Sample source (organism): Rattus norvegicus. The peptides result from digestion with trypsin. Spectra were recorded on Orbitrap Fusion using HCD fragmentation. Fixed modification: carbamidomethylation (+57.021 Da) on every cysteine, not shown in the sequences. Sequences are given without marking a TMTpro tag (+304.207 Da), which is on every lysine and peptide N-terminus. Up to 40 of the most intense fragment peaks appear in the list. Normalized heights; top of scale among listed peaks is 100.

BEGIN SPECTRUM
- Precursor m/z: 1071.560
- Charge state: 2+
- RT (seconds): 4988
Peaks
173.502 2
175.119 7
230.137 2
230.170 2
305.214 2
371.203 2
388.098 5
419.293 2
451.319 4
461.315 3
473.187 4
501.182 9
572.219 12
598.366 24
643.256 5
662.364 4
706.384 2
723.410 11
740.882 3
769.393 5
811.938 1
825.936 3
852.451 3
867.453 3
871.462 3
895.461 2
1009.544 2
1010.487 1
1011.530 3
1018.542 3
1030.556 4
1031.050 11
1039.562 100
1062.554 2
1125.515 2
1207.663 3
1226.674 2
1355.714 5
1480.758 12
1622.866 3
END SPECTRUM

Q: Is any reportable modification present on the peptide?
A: Yes. Mods: oxidation on M13.

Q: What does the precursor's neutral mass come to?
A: The m/z less the proton mass (1.00728), all multiplied by 2, is 2141.105 Da.

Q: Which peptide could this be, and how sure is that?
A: RFDEILEASDGIM[Oxidation]VAR
ID confidence: very high, 99%

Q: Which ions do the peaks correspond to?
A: 175.119 [y1] | 305.214 [whole tag] | 461.315 [b1] | 598.366 [y6-CH4SO] | 662.364 [y6] | 706.384 [b3-NH3] | 723.410 [b3] | 740.882 [b10++] | 769.393 [b11++] | 825.936 [b12++] | 852.451 [b4] | 871.462 [y9-CH4SO] | 1039.562 [precursor-CH4SO++] | 1062.554 [precursor-H2O++] | 1207.663 [b7] | 1226.674 [y12-CH4SO] | 1355.714 [y13-CH4SO] | 1480.758 [b10]